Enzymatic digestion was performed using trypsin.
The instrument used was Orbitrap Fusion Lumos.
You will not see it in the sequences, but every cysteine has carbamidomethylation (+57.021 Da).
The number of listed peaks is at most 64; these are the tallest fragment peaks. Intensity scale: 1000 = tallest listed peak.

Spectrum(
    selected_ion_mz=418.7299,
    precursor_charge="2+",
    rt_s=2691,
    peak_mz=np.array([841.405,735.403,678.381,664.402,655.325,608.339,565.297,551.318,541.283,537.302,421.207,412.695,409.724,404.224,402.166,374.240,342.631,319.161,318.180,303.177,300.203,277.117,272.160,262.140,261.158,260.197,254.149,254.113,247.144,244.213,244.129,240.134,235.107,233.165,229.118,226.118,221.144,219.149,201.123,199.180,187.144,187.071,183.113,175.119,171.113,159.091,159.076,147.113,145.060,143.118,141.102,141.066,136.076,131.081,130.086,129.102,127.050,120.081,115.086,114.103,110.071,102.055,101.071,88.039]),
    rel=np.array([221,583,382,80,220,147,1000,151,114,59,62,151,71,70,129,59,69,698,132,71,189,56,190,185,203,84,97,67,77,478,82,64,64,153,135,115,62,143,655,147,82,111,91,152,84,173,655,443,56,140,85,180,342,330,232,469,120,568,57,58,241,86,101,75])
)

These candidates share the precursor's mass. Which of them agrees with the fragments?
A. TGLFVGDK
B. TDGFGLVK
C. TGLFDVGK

Result: A, TGLFVGDK.

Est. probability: 0.99
Peak identities:
147.113,y1
262.140,y2
319.161,y3
565.297,y5
678.381,y6
735.403,y7
159.076,b2
272.160,b3
129.102,y1-H2O
130.086,y1-NH3
244.129,y2-H2O
141.066,b2-H2O
254.149,b3-H2O
131.081,a2
409.724,precursor-H2O 2+
143.118,int. GL-CO
171.113,int. GL
219.149,int. FV-CO
233.165,int. LF-CO
247.144,int. FV
261.158,int. LF
318.180,int. GLF
88.039,immonium D
120.081,immonium F